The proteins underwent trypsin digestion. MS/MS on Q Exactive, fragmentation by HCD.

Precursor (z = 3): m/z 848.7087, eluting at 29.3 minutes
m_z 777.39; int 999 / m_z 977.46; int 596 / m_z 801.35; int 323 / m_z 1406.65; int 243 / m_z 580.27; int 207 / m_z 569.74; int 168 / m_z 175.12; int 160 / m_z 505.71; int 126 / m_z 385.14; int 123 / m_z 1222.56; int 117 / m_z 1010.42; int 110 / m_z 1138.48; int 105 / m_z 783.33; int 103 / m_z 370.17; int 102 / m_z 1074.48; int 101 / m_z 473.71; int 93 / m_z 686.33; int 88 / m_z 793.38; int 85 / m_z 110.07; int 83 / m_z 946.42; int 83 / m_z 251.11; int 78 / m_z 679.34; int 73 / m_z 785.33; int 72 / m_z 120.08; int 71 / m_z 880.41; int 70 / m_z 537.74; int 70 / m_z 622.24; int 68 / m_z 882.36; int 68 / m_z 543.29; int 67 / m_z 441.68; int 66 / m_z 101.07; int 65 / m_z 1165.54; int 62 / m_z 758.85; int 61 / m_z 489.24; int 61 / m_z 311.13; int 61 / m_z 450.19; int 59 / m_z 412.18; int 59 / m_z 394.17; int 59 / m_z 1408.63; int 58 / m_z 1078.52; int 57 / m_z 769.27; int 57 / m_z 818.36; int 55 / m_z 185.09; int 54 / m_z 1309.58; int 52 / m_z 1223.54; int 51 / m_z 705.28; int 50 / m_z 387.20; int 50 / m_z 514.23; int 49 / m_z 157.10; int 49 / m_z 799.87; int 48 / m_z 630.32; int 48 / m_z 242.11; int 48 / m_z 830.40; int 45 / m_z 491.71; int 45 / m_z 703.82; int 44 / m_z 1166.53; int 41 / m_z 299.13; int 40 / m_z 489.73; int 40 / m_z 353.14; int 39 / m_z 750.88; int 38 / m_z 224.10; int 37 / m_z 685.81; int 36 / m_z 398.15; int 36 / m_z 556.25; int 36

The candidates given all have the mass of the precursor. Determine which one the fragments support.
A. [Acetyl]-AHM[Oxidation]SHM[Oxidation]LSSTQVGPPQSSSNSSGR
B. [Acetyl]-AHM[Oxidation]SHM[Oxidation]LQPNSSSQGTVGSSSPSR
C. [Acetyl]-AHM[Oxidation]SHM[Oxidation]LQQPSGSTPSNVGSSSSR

C, sequence [Acetyl]-AHM[Oxidation]SHM[Oxidation]LQQPSGSTPSNVGSSSSR. For the b and y ions, the match counts are 9 for A, 10 for B and 23 for C.

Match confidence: 0.99
Ion assignments:
| m/z | ion |
|---|---|
| 175.12 | y1 |
| 580.27 | y6 |
| 679.34 | y7 |
| 793.38 | y8 |
| 880.41 | y9 |
| 977.46 | y10 |
| 489.24 | y10^2 |
| 1078.52 | y11 |
| 1165.54 | y12 |
| 1222.56 | y13 |
| 1406.65 | y15 |
| 703.82 | y15^2 |
| 251.11 | b2 |
| 398.15 | b3 |
| 622.24 | b5 |
| 769.27 | b6 |
| 385.14 | b6^2 |
| 882.36 | b7 |
| 441.68 | b7^2 |
| 1010.42 | b8 |
| 505.71 | b8^2 |
| 1138.48 | b9 |
| 569.74 | b9^2 |
| 758.85 | y16-H2O^2 |
| 705.28 | b6-CH4SO |
| 818.36 | b7-CH4SO |
| 946.42 | b8-CH4SO |
| 1074.48 | b9-CH4SO |
| 157.10 | VG internal |
| 185.09 | PS internal |
| 224.10 | PSG-H2O internal |
| 242.11 | PSG internal |
| 299.13 | PSN internal |
| 370.17 | QPSG internal |
| 101.07 | immonium Q |
| 110.07 | immonium H |